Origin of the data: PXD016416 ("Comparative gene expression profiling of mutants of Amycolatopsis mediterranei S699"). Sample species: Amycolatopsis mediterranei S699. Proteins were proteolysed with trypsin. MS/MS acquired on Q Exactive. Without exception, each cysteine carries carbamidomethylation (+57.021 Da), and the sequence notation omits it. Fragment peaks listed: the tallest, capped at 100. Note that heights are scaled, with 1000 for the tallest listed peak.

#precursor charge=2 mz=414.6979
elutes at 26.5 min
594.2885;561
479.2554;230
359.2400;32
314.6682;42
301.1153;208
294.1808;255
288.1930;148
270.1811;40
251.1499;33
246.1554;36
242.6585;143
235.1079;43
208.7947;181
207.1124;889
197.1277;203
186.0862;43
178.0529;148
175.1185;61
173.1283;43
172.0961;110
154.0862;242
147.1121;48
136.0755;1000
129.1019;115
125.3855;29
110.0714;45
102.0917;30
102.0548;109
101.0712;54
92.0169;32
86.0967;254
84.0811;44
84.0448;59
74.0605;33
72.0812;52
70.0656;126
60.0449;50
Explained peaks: 84.0448 is imm Q-NH3 | 84.0811 is imm K-NH3 | 101.0712 is imm Q | 129.1019 is y1-H2O | 136.0755 is imm Y | 147.1121 is y1 | 186.0862 is internal GQ | 207.1124 is a2 | 235.1079 is b2 | 294.1808 is y2 | 301.1153 is internal DGQ | 479.2554 is y4 | 594.2885 is y5
Potential peptides:
1. AYDGQFK (fairly high)
Calculated mass: 827.3814 Da; Protein: Isocitrate dehydrogenase [NADP] (RAM_04255, A0A9R0U699); Taxon: Amycolatopsis mediterranei